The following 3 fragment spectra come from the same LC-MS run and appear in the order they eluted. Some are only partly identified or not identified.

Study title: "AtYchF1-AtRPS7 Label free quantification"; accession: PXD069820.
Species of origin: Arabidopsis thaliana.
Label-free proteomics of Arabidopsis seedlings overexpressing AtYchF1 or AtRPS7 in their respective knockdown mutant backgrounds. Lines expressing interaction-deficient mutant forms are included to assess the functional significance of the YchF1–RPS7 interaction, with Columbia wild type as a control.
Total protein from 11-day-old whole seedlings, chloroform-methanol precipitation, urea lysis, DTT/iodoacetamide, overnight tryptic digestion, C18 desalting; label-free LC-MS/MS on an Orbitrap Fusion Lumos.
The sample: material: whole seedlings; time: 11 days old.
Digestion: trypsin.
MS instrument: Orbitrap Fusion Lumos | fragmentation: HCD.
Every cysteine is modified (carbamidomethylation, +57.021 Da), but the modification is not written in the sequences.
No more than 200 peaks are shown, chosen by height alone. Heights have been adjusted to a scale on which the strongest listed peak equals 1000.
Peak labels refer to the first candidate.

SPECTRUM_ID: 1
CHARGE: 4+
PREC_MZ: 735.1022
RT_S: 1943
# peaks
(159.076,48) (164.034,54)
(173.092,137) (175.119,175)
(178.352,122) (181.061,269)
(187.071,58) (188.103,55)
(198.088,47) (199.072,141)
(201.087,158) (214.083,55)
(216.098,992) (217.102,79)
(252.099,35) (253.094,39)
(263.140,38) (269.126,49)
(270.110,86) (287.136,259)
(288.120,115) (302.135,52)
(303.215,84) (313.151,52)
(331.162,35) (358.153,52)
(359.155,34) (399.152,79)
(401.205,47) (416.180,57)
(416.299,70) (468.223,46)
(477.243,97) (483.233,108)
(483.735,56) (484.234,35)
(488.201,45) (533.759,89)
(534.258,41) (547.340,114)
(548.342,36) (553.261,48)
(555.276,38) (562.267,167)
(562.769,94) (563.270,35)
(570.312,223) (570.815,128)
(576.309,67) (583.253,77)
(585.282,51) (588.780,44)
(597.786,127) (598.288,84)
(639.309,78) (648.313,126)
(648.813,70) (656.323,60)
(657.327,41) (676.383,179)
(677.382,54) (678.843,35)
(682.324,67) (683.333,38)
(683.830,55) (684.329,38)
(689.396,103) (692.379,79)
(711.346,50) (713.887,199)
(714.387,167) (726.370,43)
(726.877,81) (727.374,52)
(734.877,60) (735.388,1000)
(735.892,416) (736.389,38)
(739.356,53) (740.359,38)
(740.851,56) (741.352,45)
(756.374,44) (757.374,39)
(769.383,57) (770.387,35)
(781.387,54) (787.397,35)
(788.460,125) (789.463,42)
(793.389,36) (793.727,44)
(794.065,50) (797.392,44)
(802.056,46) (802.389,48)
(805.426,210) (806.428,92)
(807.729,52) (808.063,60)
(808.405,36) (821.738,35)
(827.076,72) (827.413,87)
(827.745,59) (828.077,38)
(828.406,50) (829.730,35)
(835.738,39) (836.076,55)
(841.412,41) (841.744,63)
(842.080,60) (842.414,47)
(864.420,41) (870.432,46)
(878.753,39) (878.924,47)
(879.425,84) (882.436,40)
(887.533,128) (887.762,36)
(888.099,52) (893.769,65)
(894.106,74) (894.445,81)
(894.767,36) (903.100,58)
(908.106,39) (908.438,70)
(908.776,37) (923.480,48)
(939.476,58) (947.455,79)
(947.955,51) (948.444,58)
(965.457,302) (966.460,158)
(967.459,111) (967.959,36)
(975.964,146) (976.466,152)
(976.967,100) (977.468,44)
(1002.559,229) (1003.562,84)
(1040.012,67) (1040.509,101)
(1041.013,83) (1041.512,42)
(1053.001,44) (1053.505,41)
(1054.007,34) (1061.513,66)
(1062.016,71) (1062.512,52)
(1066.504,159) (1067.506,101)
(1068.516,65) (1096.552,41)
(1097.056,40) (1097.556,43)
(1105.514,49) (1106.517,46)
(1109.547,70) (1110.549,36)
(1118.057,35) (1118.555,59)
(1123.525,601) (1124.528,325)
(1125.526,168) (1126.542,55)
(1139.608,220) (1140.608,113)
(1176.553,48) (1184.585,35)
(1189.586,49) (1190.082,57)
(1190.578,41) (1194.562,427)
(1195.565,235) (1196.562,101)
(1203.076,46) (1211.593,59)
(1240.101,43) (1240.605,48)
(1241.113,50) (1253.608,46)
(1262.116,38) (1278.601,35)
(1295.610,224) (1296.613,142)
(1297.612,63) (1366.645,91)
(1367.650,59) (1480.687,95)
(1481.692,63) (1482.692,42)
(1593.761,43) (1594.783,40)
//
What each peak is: 175.119 -> y_1, 303.215 -> y_2, 416.299 -> y_3, 547.340 -> y_4, 676.383 -> y_5, 805.426 -> y_6, 965.457 -> y_7, 483.233 -> y_7(2+), 1066.504 -> y_8, 533.759 -> y_8(2+), 1123.525 -> y_9, 562.267 -> y_9(2+), 1194.562 -> y_10, 597.786 -> y_10(2+), 1295.610 -> y_11, 648.313 -> y_11(2+), 1366.645 -> y_12, 683.830 -> y_12(2+), 1480.687 -> y_13, 740.851 -> y_13(2+), 797.392 -> y_14(2+), 878.924 -> y_15(2+), 947.455 -> y_16(2+), 975.964 -> y_17(2+), 1061.513 -> y_18(2+), 1118.057 -> y_19(2+), 807.729 -> y_21(3+), 841.412 -> y_22(3+), 908.106 -> y_24(3+), 216.098 -> b_2, 287.136 -> b_3, 416.180 -> b_4, 1105.514 -> y_9-H2O, 553.261 -> y_9-H2O(2+), 1176.553 -> y_10-H2O, 588.780 -> y_10-H2O(2+), 639.309 -> y_11-H2O(2+), 1053.001 -> y_18-NH3(2+), 1109.547 -> y_19-NH3(2+), 198.088 -> b_2-H2O, 199.072 -> b_2-NH3, 269.126 -> b_3-H2O, 270.110 -> b_3-NH3, 399.152 -> b_4-NH3, 188.103 -> a_2, 159.076 -> int(TG), 173.092 -> int(AT), 187.071 -> int(GE), 201.087 -> int(AE), 288.120 -> int(ETG), 302.135 -> int(AET), 331.162 -> int(TAGT), 358.153 -> int(GHY), 359.155 -> int(AETG), 401.205 -> int(TGEI), 217.102 -> b_2 13C, 483.735 -> y_7(2+) 13C, 484.234 -> y_7(2+) 13C2, 534.258 -> y_8(2+) 13C, 548.342 -> y_4 13C, 562.769 -> y_9(2+) 13C, 563.270 -> y_9(2+) 13C2, 598.288 -> y_10(2+) 13C, 648.813 -> y_11(2+) 13C, 677.382 -> y_5 13C, 684.329 -> y_12(2+) 13C, 741.352 -> y_13(2+) 13C, 806.428 -> y_6 13C, 808.063 -> y_21(3+) 13C, 808.405 -> y_21(3+) 13C2, 841.744 -> y_22(3+) 13C, 842.080 -> y_22(3+) 13C2, 842.414 -> y_22(3+) 13C3, 879.425 -> y_15(2+) 13C, 908.438 -> y_24(3+) 13C, 908.776 -> y_24(3+) 13C2, 947.955 -> y_16(2+) 13C, 966.460 -> y_7 13C, 967.459 -> y_7 13C2, 976.466 -> y_17(2+) 13C, 976.967 -> y_17(2+) 13C2, 977.468 -> y_17(2+) 13C3, 1053.505 -> y_18-NH3(2+) 13C, 1054.007 -> y_18-NH3(2+) 13C2, 1062.016 -> y_18(2+) 13C, 1062.512 -> y_18(2+) 13C2, 1067.506 -> y_8 13C, 1068.516 -> y_8 13C2, 1106.517 -> y_9-H2O 13C, 1118.555 -> y_19(2+) 13C, 1124.528 -> y_9 13C, 1125.526 -> y_9 13C2, 1195.565 -> y_10 13C, 1196.562 -> y_10 13C2, 1296.613 -> y_11 13C, 1297.612 -> y_11 13C2, 1367.650 -> y_12 13C, 1481.692 -> y_13 13C, 1482.692 -> y_13 13C2
Candidates, best first:
1) SQAETGEIK[+43.0058]GHYLNATAGTCEEMIKR (confidence 45%)
2) SQAETGEIK[+43.0058]GHYLNATAGTCEEMLKR (confidence 45%)

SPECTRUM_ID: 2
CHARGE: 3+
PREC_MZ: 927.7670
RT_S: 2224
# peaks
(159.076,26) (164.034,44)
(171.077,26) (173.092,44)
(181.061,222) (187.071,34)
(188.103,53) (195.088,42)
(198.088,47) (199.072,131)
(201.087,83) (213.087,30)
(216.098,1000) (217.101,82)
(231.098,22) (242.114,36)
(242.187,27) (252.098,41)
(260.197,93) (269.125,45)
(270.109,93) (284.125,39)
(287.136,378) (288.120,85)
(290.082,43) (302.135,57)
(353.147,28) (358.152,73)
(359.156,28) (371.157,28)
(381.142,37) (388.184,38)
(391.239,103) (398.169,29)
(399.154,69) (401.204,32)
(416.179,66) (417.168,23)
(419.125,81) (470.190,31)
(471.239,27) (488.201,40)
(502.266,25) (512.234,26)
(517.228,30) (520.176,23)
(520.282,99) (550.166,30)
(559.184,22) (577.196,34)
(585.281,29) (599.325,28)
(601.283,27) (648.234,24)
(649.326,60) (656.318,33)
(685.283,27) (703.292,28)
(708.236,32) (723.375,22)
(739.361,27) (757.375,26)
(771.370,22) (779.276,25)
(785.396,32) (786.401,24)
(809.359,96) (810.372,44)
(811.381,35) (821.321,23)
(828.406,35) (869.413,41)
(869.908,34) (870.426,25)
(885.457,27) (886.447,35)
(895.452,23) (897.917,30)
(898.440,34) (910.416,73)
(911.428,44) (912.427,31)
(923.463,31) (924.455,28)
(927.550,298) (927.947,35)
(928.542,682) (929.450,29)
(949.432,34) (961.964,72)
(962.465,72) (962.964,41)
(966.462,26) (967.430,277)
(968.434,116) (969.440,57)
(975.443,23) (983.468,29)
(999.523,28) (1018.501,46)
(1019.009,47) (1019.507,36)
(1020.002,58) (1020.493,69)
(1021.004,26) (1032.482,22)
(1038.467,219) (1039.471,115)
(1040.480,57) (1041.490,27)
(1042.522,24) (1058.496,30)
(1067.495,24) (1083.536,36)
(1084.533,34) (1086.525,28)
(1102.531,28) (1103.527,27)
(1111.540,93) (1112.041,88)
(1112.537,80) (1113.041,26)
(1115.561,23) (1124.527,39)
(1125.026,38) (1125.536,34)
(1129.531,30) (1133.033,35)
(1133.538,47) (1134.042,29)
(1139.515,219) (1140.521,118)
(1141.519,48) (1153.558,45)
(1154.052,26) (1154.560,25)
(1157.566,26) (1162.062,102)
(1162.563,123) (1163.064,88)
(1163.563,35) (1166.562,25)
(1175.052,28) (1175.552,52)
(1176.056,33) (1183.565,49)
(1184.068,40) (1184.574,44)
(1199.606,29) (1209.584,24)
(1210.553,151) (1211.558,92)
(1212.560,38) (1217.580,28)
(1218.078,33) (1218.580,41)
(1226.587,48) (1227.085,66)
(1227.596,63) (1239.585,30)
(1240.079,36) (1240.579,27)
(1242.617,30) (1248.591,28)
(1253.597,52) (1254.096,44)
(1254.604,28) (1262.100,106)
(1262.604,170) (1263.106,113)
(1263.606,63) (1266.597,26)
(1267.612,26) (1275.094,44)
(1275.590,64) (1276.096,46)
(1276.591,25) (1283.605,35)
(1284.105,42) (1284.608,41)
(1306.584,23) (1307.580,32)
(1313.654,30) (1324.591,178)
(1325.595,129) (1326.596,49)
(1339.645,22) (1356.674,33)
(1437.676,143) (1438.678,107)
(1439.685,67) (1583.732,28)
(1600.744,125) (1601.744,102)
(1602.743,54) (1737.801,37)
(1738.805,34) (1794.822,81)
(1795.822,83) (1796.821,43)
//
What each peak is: 260.197 -> y_2, 391.239 -> y_3, 520.282 -> y_4, 649.326 -> y_5, 809.359 -> y_6, 967.430 -> y_8, 1038.467 -> y_9, 1139.515 -> y_10, 1210.553 -> y_11, 1324.591 -> y_12, 1437.676 -> y_13, 1600.744 -> y_14, 1737.801 -> y_15, 869.413 -> y_15(2+), 1794.822 -> y_16, 897.917 -> y_16(2+), 983.468 -> y_17(2+), 1133.033 -> y_20(2+), 1183.565 -> y_21(2+), 1283.605 -> y_23(2+), 216.098 -> b_2, 287.136 -> b_3, 416.179 -> b_4, 517.228 -> b_5, 703.292 -> b_7, 242.187 -> y_2-H2O, 502.266 -> y_4-H2O, 1306.584 -> y_12-H2O, 1307.580 -> y_12-NH3, 1583.732 -> y_14-NH3, 1124.527 -> y_20-NH3(2+), 1175.052 -> y_21-NH3(2+), 1239.585 -> y_22-NH3(2+), 1275.094 -> y_23-NH3(2+), 198.088 -> b_2-H2O, 199.072 -> b_2-NH3, 269.125 -> b_3-H2O, 270.109 -> b_3-NH3, 398.169 -> b_4-H2O, 399.154 -> b_4-NH3, 685.283 -> b_7-H2O, 188.103 -> a_2, 388.184 -> a_4, 159.076 -> int(TG), 173.092 -> int(AT), 187.071 -> int(GE), 195.088 -> int(GH), 201.087 -> int(AE), 213.087 -> int(ET-H2O), 231.098 -> int(ET), 284.125 -> int(AET-H2O), 288.120 -> int(ETG), 290.082 -> int(CE), 302.135 -> int(AET), 358.152 -> int(GHY), 359.156 -> int(AETG), 401.204 -> int(TGEI), 419.125 -> int(CEE), 471.239 -> int(GHYL), 520.176 -> int(TCEE), 550.166 -> int(CEEM), 217.101 -> b_2 13C, 869.908 -> y_15(2+) 13C, 968.434 -> y_8 13C, 969.440 -> y_8 13C2, 1039.471 -> y_9 13C, 1040.480 -> y_9 13C2, 1041.490 -> y_9 13C3, 1125.026 -> y_20-NH3(2+) 13C, 1125.536 -> y_20-NH3(2+) 13C2, 1133.538 -> y_20(2+) 13C, 1134.042 -> y_20(2+) 13C2, 1140.521 -> y_10 13C, 1141.519 -> y_10 13C2, 1175.552 -> y_21-NH3(2+) 13C, 1176.056 -> y_21-NH3(2+) 13C2, 1184.068 -> y_21(2+) 13C, 1184.574 -> y_21(2+) 13C2, 1211.558 -> y_11 13C, 1212.560 -> y_11 13C2, 1240.079 -> y_22-NH3(2+) 13C, 1240.579 -> y_22-NH3(2+) 13C2, 1275.590 -> y_23-NH3(2+) 13C, 1276.096 -> y_23-NH3(2+) 13C2, 1276.591 -> y_23-NH3(2+) 13C3, 1284.105 -> y_23(2+) 13C, 1284.608 -> y_23(2+) 13C2, 1325.595 -> y_12 13C, 1326.596 -> y_12 13C2, 1438.678 -> y_13 13C, 1439.685 -> y_13 13C2, 1601.744 -> y_14 13C, 1602.743 -> y_14 13C2, 1738.805 -> y_15 13C, 1795.822 -> y_16 13C, 1796.821 -> y_16 13C2
Candidates, best first:
1) SQAETGEIK[+43.0058]GHYLNATAGTCEEMIK (confidence 45%)
2) SQAETGEIK[+43.0058]GHYLNATAGTCEEMLK (confidence 45%)

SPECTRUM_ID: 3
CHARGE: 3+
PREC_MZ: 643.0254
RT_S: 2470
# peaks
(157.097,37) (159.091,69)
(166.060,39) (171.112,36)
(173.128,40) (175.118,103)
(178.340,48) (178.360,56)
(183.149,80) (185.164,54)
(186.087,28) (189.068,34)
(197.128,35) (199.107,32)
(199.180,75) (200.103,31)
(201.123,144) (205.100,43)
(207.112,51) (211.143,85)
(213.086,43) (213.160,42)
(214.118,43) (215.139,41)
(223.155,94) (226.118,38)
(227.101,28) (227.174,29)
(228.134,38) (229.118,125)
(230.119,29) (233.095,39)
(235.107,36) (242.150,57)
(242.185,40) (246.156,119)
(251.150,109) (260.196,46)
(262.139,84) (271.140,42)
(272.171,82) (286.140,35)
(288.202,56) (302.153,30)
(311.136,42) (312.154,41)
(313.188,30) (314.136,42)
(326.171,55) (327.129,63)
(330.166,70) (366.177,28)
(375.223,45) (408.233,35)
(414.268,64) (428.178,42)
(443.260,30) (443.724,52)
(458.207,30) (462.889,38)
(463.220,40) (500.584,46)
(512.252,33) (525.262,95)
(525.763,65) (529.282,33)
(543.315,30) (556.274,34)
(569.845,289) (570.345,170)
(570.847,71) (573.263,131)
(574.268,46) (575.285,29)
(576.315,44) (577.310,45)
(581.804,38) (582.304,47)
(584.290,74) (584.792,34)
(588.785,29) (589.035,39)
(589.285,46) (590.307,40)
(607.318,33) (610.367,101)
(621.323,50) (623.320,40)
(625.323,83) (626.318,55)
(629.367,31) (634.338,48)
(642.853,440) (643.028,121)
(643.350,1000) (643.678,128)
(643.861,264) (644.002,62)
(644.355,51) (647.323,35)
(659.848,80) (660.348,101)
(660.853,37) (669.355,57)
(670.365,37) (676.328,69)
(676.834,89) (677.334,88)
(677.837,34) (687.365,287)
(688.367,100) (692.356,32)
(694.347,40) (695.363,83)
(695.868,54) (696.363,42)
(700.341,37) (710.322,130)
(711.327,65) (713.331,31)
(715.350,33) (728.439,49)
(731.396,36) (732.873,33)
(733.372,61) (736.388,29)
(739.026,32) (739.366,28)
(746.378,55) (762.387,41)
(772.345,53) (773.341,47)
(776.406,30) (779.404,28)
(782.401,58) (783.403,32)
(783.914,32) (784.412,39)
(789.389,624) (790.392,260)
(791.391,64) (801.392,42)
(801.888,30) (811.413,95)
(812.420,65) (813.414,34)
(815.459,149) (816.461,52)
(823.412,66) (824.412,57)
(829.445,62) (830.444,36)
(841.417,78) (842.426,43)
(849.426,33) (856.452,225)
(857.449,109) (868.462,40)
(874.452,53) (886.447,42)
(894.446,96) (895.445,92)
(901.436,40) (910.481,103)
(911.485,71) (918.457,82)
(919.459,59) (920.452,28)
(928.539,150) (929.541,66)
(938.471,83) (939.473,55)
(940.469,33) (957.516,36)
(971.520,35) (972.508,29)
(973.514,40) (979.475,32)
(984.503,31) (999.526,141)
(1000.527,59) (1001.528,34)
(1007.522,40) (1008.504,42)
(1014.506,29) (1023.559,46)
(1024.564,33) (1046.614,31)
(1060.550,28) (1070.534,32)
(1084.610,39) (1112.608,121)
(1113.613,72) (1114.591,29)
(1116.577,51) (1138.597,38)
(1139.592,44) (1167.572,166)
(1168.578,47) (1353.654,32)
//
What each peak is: 260.196 -> y_2, 590.307 -> y_5, 687.365 -> y_6, 815.459 -> y_7, 408.233 -> y_7(2+), 928.539 -> y_8, 569.845 -> y_10(2+), 577.310 -> b_4, 789.389 -> b_6, 886.447 -> b_7, 443.724 -> b_7(2+), 999.526 -> b_8, 1112.608 -> b_9, 242.185 -> y_2-H2O, 669.355 -> y_6-H2O, 1084.610 -> a_9, 643.028 -> prec(3+), 312.154 -> int(DTI-H2O), 326.171 -> int(DPL), 327.129 -> int(PND), 330.166 -> int(DTI), 428.178 -> int(PNDT), 570.345 -> y_10(2+) 13C, 570.847 -> y_10(2+) 13C2, 688.367 -> y_6 13C, 790.392 -> b_6 13C, 791.391 -> b_6 13C2, 816.461 -> y_7 13C, 929.541 -> y_8 13C, 1000.527 -> b_8 13C, 1001.528 -> b_8 13C2, 1113.613 -> b_9 13C
Candidates, best first:
1) [+43.0058]-TIRYPDPLIKPNDTIK (confidence 50%)